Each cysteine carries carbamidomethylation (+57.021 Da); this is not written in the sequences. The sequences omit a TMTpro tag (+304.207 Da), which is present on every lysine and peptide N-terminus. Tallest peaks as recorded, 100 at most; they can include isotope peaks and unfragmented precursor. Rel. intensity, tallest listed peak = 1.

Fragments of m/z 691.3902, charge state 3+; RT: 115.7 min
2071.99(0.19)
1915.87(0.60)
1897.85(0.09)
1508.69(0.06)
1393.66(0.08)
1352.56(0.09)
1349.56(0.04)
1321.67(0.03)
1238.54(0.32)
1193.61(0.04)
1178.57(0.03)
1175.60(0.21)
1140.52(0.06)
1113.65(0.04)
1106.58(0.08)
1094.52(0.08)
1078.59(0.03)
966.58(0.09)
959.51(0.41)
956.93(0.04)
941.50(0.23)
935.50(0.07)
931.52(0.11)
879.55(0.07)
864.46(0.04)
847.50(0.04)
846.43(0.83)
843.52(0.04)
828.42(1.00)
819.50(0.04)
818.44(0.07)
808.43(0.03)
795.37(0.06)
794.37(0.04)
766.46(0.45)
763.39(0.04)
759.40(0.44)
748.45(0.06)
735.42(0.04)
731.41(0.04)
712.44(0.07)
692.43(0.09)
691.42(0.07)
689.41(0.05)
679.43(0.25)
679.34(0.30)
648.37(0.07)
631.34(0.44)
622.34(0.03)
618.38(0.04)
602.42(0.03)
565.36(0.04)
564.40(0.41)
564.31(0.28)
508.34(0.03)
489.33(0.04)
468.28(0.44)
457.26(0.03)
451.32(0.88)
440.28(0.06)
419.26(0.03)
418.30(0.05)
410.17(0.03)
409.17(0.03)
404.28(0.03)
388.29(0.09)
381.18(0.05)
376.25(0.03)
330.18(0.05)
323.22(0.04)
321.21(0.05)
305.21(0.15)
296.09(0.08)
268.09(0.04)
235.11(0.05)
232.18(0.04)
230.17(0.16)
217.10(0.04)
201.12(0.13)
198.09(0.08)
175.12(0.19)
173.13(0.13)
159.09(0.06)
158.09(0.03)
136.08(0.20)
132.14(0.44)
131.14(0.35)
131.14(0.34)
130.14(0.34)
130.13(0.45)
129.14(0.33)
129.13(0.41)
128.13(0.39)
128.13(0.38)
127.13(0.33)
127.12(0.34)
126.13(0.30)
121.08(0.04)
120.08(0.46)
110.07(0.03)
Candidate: YYQSLFSLSDLK
Confidence in the match: 99%
Modified residues: only the fixed ones | Elemental formula: C85[13C]14H152N16[15N]4O27 | Monoisotopic mass: 2071.1487 Da | Precursor error: +0.0 ppm | Explained intensity: 73% | Cleavages seen: 11 of 11 | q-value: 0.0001 | Protein: Ribosomal oxygenase 2 (Riox2, Q8CD15) | Observed mass: 2071.149 Da | Stretches of unproven order: none
Marked peaks: 120.08 F immonium, 121.08 F immonium M+1, 126.13 tag reporter, 127.12 tag reporter, 127.13 tag reporter, 128.13 tag reporter, 128.13 tag reporter, 129.13 tag reporter, 129.14 tag reporter, 130.13 tag reporter, 130.14 tag reporter, 131.14 tag reporter, 131.14 tag reporter, 132.14 tag reporter, 136.08 Y immonium, 173.13 int SL-CO, 201.12 int SL, 217.10 int FS-H2O, 235.11 int FS, 305.21 tag ion, 451.32 y1, 468.28 b1, 564.40 y2, 631.34 b2, 679.43 y3, 731.41 a3, 748.45 y4-H2O, 759.40 b3, 766.46 y4, 818.44 a4, 828.42 b4-H2O, 846.43 b4, 879.55 y5, 931.52 a5, 941.50 b5-H2O, 959.51 b5, 966.58 y6, 1078.59 a6, 1106.58 b6, 1113.65 y7, 1175.60 b7-H2O, 1193.61 b7

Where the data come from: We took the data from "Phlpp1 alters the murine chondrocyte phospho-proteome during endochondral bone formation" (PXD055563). Sample source (organism): Mus musculus. Conditions of this sample: material: chondrocytes; extract: total protein (unenriched); fraction: 07. Proteolytic enzyme: trypsin. These spectra were measured on Orbitrap Fusion Lumos.